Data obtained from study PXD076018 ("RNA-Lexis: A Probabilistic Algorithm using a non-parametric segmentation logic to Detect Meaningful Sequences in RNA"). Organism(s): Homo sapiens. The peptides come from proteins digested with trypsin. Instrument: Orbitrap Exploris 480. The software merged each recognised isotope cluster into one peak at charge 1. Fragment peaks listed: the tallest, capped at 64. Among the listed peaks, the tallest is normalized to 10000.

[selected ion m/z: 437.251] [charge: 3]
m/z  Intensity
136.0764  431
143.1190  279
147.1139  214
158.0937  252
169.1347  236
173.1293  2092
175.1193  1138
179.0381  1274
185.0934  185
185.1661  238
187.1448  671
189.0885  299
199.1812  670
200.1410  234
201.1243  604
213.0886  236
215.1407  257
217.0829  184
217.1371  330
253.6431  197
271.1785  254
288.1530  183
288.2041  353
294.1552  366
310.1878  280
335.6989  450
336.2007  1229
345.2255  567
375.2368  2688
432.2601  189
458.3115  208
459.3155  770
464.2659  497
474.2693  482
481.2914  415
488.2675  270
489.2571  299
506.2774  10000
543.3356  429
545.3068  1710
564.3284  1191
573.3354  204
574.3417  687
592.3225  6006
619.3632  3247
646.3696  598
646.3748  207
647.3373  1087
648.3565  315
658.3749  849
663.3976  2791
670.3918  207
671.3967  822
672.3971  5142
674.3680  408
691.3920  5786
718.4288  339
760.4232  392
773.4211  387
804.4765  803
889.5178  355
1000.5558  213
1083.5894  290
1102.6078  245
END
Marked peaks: y1 175.12, y2 288.20, y3 375.24, y4 506.28, y4^2 253.64, y5 619.36, y5^2 310.19, y6 718.43, b2 294.16, b4 464.27, b5 592.32, b6 691.39, b7 804.48, y1-17 158.09, y2-17 271.18, y4-18 488.27, b5-17^2 288.15, b6-17 674.37, a5 564.33, a6 663.40, SI-28 internal 173.13, SI internal 201.12
Best hit: [Carbamidomethyl]-VHIGQVIMSIR [65%]; VH[Carbamidomethyl]IGQVIMSIR [10%]
Neutral mass: 1308.731 Da